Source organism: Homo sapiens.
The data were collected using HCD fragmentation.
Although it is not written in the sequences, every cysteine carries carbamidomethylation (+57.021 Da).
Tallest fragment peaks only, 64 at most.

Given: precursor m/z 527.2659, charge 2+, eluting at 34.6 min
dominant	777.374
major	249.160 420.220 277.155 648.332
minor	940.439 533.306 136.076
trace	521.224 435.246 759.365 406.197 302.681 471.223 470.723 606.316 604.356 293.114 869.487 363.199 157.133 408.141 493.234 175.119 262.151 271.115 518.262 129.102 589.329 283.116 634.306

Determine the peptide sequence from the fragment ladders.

Precursor (2+) at m/z 527.2659: neutral mass 1052.517 Da.

For the y series, read from the C-terminus and start from water plus a proton (19.018):
y1 175.119: +156.101 = R
y2 262.151: +87.032 = S
y3 363.199: +101.048 = T
y4 420.220: +57.021 = G
y5 533.306: +113.086 = L/I
y6 648.332: +115.026 = D
y7 777.374: +129.042 = E
y8 940.439: +163.065 = Y
Mass difference, last y ion to MH+: 113.09 = L/I

b series, read from the N-terminus, starting from a proton (1.007):
b2 277.155: +276.148 = maybe L/I + Y; order not shown
b3 406.197: +129.042 = E
b4 521.224: +115.027 = D
b5 634.306: +113.082 = L/I

Peptide: LYEDIGTSR | calculated mass: 1052.514 Da. Note that the steps do not separate L from I.

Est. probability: 0.99
Explained peaks:
immonium Y	136.076
y1	175.119
a2	249.160
y2	262.151
b2	277.155
internal YE	293.114
y3	363.199
b3	406.197
internal YED	408.141
y4	420.220
y8++	470.723
y8++ 13C	471.223
a4	493.234
p-H2O++	518.262
b4	521.224
y5	533.306
a5	606.316
b5	634.306
y6	648.332
y7-H2O	759.365
y7	777.374
y8	940.439